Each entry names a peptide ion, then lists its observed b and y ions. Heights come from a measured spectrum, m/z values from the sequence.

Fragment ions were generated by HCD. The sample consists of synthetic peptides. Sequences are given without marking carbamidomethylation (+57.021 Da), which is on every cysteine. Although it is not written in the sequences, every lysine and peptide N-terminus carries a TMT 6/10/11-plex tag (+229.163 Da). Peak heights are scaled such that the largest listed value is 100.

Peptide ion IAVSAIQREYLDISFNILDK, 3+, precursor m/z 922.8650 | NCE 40
343.2543 39 b_1
376.2757 100 y_1
414.2914 29 b_2
491.3027 22 y_2
513.3598 23 b_3
599.3613 3 b_9++
600.3918 11 b_4
604.3867 26 y_3
671.4290 25 b_5
717.4708 11 y_4
737.4350 11 b_11++
784.5130 21 b_6
794.9484 53 b_12++
831.5137 7 y_5
895.0065 11 b_14++
912.5716 7 b_7
978.5822 6 y_6
1025.5621 19 b_16++
1065.6141 9 y_7
1178.6982 13 y_8

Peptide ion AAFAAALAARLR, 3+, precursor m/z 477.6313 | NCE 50
175.1190 39 y_1
258.1743 1 y_4++
288.2030 12 y_2
293.6928 2 y_5++
301.2073 44 b_1
350.2348 3 y_6++
372.2444 94 b_2
385.7534 2 y_7++
421.2720 2 y_8++
456.7905 2 y_9++
515.3412 3 y_4
519.3129 100 b_3
530.3247 1 y_10++
572.3455 2 b_10++
586.3784 6 y_5
590.3500 80 b_4
661.3871 36 b_5
699.4624 4 y_6
732.4242 9 b_6
770.4995 3 y_7
841.5366 2 y_8
845.5082 1 b_7
912.5737 2 y_9

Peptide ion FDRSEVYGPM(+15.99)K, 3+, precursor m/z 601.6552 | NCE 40
310.6856 39 y_3++
324.6870 30 b_3++
339.1963 9 y_4++
368.2030 9 b_4++
376.2757 70 y_1
377.2386 6 b_1
432.7243 100 b_5++
482.2585 24 b_6++
492.2656 39 b_2
523.3112 9 y_2
563.7902 24 b_7++
578.2995 9 y_8++
592.3009 33 b_8++
620.3639 6 y_3
640.8273 9 b_9++
677.3854 9 y_4
713.8635 3 y_10++
864.4413 15 b_5
963.5097 9 b_6
1126.5730 6 b_7
1155.5917 3 y_8
1183.5945 9 b_8
1426.7197 3 y_10

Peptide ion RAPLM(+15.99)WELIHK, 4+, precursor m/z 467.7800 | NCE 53
193.6393 13 b_1++
229.1579 4 b_2++
257.1710 36 y_2++
277.6842 9 b_3++
313.7130 2 y_3++
334.2263 27 b_4++
376.2757 100 y_1
386.2713 18 b_1
407.7440 17 b_5++
457.3084 5 b_2
500.7836 2 b_6++
513.3347 38 y_2
554.3612 2 b_3
565.3049 2 b_7++
626.4187 3 y_3
667.4453 9 b_4
814.4807 3 b_5